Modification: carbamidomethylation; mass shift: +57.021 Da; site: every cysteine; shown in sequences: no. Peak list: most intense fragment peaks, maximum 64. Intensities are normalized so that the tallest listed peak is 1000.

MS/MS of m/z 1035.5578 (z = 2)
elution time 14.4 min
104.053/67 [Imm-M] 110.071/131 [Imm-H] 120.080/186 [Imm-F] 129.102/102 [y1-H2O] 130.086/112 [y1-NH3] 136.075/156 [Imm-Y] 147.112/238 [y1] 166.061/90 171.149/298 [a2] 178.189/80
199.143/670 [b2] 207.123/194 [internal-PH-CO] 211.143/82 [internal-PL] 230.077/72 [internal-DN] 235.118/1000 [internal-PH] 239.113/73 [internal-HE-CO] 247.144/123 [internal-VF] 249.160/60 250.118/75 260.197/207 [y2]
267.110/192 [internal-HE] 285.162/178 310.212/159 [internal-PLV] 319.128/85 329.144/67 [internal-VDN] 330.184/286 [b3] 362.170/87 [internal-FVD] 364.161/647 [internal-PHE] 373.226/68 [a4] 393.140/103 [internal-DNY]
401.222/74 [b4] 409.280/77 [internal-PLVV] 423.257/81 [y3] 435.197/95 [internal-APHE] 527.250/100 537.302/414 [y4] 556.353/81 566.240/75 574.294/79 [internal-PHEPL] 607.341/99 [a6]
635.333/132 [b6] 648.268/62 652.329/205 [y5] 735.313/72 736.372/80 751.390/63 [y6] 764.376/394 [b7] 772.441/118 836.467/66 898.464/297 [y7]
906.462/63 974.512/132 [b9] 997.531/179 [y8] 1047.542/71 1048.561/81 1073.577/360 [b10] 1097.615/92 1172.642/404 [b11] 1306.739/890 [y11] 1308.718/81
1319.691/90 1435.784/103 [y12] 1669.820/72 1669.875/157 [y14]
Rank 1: VVMAPHEPLVVFVDNYIK, 99%
Calculated monoisotopic mass: 2069.1020 Da
Precursor mass error: -0.4 ppm
Bonds covered: 14 of 17

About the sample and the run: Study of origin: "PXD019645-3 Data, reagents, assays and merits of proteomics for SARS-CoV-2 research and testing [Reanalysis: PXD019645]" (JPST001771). The study provides deep proteomes of cell line models used in SARS-CoV-2 research (Calu-3, Caco-2, ACE2-transfected A549, Vero E6) and follows proteome changes upon SARS-CoV-2 infection of Vero E6 cells. It also builds spectral libraries for DIA and PRM assays of viral proteins. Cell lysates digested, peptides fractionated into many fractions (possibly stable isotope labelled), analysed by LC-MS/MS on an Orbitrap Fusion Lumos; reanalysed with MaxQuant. Experimental condition: material: cells. The protease here was trypsin. Spectra from Orbitrap Fusion Lumos.